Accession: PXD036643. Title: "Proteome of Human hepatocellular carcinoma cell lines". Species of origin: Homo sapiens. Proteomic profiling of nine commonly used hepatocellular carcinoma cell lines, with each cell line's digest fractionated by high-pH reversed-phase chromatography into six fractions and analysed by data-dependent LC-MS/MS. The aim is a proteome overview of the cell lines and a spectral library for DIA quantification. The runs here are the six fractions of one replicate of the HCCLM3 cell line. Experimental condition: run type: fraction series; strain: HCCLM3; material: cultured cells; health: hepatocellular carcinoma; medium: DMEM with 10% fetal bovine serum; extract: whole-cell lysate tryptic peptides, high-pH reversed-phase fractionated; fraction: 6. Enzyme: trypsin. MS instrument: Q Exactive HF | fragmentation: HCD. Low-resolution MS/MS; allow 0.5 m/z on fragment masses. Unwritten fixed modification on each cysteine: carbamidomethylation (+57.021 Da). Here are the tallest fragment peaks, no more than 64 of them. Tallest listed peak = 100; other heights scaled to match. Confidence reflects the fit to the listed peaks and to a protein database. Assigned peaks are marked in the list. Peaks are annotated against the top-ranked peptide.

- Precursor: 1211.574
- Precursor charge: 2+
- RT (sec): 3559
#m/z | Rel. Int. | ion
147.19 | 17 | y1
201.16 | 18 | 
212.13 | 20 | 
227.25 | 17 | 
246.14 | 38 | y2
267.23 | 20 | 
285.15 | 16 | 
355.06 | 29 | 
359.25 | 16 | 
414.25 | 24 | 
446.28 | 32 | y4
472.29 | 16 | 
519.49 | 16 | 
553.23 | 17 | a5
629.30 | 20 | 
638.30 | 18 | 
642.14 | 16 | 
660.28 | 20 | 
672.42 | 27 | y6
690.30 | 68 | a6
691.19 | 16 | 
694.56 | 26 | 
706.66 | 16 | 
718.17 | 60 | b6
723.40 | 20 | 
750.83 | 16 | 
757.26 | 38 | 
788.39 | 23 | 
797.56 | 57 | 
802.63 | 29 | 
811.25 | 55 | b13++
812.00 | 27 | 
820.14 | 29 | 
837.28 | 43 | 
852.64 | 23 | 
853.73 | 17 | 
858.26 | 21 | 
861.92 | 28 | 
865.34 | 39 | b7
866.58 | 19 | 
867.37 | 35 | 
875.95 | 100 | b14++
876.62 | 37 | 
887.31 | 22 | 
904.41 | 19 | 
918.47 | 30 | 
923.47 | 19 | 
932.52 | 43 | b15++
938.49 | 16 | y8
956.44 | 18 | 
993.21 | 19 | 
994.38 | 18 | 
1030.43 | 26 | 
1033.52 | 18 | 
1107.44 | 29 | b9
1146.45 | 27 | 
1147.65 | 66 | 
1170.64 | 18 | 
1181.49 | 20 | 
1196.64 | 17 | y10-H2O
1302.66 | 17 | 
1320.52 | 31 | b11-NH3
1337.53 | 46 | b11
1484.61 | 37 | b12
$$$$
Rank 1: FTDCGHFQNTEFHELITVVK, firm, 99%
Mods: only the fixed ones | Elemental formula: C109H160N28O33S | Calculated mass: 2421.1423 Da | Matched intensity: 37% | Source protein: Serine hydrolase RBBP9 (RBBP9, O75884) | Location: 160-179 | Protein's organism: Homo sapiens | Neutral mass: 2421.133 Da | Order not shown by the fragments: F1-H6, Q8-N9, T10-E11, T17-V18